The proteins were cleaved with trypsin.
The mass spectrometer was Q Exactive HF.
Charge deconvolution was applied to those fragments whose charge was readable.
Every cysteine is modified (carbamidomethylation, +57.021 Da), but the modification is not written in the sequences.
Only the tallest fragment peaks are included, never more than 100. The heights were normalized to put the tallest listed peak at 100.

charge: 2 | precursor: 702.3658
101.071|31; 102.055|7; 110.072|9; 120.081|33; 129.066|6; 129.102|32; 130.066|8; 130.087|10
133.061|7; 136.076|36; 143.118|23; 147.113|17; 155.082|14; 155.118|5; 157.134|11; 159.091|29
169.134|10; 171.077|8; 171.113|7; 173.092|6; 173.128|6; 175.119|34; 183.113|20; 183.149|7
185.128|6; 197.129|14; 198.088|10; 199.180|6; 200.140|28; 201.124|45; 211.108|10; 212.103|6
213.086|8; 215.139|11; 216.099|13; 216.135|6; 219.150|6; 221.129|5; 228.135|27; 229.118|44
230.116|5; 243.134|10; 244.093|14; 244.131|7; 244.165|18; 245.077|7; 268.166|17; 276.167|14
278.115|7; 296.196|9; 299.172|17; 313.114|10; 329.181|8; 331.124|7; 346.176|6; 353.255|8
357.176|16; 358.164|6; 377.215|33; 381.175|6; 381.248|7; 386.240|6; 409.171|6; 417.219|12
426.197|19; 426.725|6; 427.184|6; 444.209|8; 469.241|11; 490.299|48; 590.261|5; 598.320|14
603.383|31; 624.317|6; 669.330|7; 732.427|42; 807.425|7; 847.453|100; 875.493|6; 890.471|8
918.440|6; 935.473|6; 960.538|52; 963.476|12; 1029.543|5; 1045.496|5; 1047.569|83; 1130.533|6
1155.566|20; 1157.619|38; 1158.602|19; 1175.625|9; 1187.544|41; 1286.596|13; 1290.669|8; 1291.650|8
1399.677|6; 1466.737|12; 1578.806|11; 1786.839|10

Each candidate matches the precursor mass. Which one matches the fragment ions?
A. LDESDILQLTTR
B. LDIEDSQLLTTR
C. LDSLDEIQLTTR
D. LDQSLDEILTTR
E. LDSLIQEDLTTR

D.

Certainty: 90%
Fragment matches:
101.071,imm(Q)
102.055,imm(E)
175.119,y1
197.129,int LT-H2O
198.088,int QS-H2O
201.124,a2
211.108,b2-H2O
215.139,int LT
216.099,int QS
229.118,b2
243.134,int EI
244.093,int DQ
245.077,int DE
276.167,y2
313.114,int DQS-H2O
329.181,a3
331.124,int DQS
357.176,b3
358.164,int LDE
377.215,y3
426.197,b4-H2O
427.184,b4-NH3
444.209,b4
490.299,y4
603.383,y5
732.427,y6
847.453,y7
960.538,y8
1047.569,y9
1157.619,y10-H2O
1158.602,y10-NH3
1175.625,y10